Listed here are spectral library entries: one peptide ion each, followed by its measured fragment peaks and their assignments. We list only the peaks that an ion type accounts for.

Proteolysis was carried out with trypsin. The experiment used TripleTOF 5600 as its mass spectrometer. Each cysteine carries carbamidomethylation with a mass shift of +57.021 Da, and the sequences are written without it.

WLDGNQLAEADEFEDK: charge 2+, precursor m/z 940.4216
    mass:159.090; i:1; ion:imm(W)
    mass:262.140; i:1; ion:y2
    mass:272.175; i:5; ion:a2
    mass:300.170; i:2; ion:b2
    mass:391.183; i:2; ion:y3
    mass:415.197; i:2; ion:b3
    mass:538.247; i:3; ion:y4
    mass:569.235; i:1; ion:b5-NH3
    mass:586.258; i:1; ion:b5
    mass:667.297; i:3; ion:y5
    mass:697.294; i:3; ion:b6-NH3
    mass:714.323; i:2; ion:b6
    mass:782.323; i:3; ion:y6
    mass:810.373; i:2; ion:b7-NH3
    mass:827.406; i:2; ion:b7
    mass:853.353; i:6; ion:y7
    mass:881.418; i:1; ion:b8-NH3
    mass:931.913; i:1; ion:prec-NH3^2+
    mass:982.402; i:8; ion:y8
    mass:1053.438; i:16; ion:y9
    mass:1166.525; i:8; ion:y10
    mass:1294.584; i:3; ion:y11
    mass:1408.617; i:2; ion:y12
    mass:1465.651; i:4; ion:y13
    mass:1580.673; i:11; ion:y14
    mass:1879.838; i:100; ion:prec
Conf.: 99%

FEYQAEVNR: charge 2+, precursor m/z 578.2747
    mass:120.079; i:35; ion:imm(F)
    mass:136.075; i:24; ion:imm(Y)
    mass:175.118; i:16; ion:y1
    mass:249.124; i:50; ion:a2
    mass:277.119; i:46; ion:b2
    mass:499.258; i:13; ion:y4-H2O
    mass:517.269; i:30; ion:y4
    mass:588.311; i:85; ion:y5
    mass:698.369; i:8; ion:y6-H2O
    mass:699.343; i:23; ion:y6-NH3
    mass:716.364; i:49; ion:y6
    mass:879.425; i:100; ion:y7
    mass:1008.476; i:14; ion:y8
Conf.: 99%

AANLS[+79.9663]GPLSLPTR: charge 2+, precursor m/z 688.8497
    mass:257.128; i:31; ion:b3
    mass:373.221; i:78; ion:y3
    mass:486.306; i:56; ion:y4
    mass:573.333; i:56; ion:y5
    mass:639.852; i:46; ion:prec-H3PO4^2+
    mass:686.433; i:10; ion:y6
    mass:783.477; i:21; ion:y7
    mass:840.484; i:100; ion:y8
    mass:909.516; i:79; ion:y9-H3PO4
    mass:987.463; i:15; ion:b10-NH3
    mass:1007.517; i:31; ion:y9
    mass:1120.554; i:10; ion:y10
    mass:1136.630; i:15; ion:y11-H3PO4
Conf.: 99%